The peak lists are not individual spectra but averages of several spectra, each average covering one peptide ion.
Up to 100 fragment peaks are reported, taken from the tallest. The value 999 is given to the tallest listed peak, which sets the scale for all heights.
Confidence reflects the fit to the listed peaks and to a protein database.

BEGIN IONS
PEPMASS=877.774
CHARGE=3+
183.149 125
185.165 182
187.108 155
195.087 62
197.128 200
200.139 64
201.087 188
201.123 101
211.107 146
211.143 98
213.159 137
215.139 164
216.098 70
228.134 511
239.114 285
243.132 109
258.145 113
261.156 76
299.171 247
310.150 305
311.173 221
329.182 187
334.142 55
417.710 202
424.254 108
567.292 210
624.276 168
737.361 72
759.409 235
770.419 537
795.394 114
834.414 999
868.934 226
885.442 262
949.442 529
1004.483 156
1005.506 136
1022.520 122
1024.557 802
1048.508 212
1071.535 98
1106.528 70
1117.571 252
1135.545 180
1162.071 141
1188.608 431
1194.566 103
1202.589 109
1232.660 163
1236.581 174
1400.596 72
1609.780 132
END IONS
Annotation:
| m/z | ion |
|---|---|
| 624.276 | y5 |
| 737.361 | y6 +L |
| 834.414 | y7 +P |
| 417.710 | y7++ |
| 949.442 | y8 +D |
| 1048.508 | y9 +V |
| 1135.545 | y10 +S |
| 1236.581 | y11 +T |
| 1609.780 | y14 +PLY |
| 1202.589 | y22++ |
| 228.134 | b2 +VQ |
| 329.182 | b3 +T |
| 1022.520 | b10 |
| 1232.660 | b12 +PL |
| 770.419 | y7-CH4SO |
| 885.442 | y8-CH4SO |
| 1071.535 | y10-CH4SO |
| 211.107 | b2-NH3 |
| 311.173 | b3-H2O |
| 424.254 | b4-H2O |
| 1005.506 | b10-NH3 |
| 200.139 | a2 |
| 183.149 | int. PL-CO |
| 187.108 | int. SV |
| 197.128 | int. TL-H2O |
| 211.143 | int. PL |
| 215.139 | int. TL |
| 216.098 | int. QS |
Peptide matches:
  VQTLGAVEHSPLYTSVDPLQSM(ox)SR (0.90)
Mods: oxidation on M22
Chemical formula: C113H183N31O39S
Explained intensity: 57%
Protein match: Metalloprotease TldD (tldD, P0AGG8)
Location: 108-131

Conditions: The origin of the sample is Escherichia coli. The method of fragmentation was HCD.